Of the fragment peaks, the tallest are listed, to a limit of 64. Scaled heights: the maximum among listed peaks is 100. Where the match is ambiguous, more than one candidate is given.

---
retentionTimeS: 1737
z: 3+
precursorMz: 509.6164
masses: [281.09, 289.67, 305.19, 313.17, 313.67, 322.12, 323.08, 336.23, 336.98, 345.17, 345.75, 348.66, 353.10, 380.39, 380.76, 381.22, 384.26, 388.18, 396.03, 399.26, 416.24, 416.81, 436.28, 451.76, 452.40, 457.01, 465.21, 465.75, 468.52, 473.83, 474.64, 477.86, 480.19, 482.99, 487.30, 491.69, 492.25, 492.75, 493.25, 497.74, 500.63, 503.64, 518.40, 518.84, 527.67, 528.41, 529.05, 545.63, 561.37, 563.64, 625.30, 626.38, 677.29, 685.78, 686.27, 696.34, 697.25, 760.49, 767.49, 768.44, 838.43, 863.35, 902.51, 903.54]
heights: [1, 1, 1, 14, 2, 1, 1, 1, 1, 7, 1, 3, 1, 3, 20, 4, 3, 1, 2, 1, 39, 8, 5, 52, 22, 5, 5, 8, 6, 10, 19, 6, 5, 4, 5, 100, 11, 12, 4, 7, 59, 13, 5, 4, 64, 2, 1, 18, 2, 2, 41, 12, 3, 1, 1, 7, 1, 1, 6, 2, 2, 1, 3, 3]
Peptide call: (tmtpro)-QQQAAAPPQQR (fairly confident)
Modified residues: a TMTpro tag on the N-terminus; Theoretical neutral mass: 1525.8286 Da; Precursor mass error: -0.8 ppm; Bond coverage: 4 of 10; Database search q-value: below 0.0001; Protein match: FHA domain-containing protein (KY5_4102c, A0A291QBE0); Location: 53-63; Organism: Streptomyces formicae; Observed mass: 1525.827 Da
Peak assignments: 528.41 y4 | 625.30 y5 | 313.17 y5^2 | 696.34 y6 | 348.66 y6^2 | 767.49 y7 | 384.26 y7^2 | 380.76 b4^2 | 416.24 b5^2 | 902.51 b6 | 451.76 b6^2 | 500.63 b7^2 | 503.64 p-H2O^3 | 626.38 y5 M+1 | 697.25 y6 M+1 | 768.44 y7 M+1

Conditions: Taxonomy: Streptomyces formicae. Recorded for this sample: material: whole-cell biomass; medium: SFM agar; time: 5 days growth. Enzyme used for proteolysis: trypsin. Instrument: Orbitrap Eclipse; fragmentation: CID. Fragment tolerance: 0.5 m/z.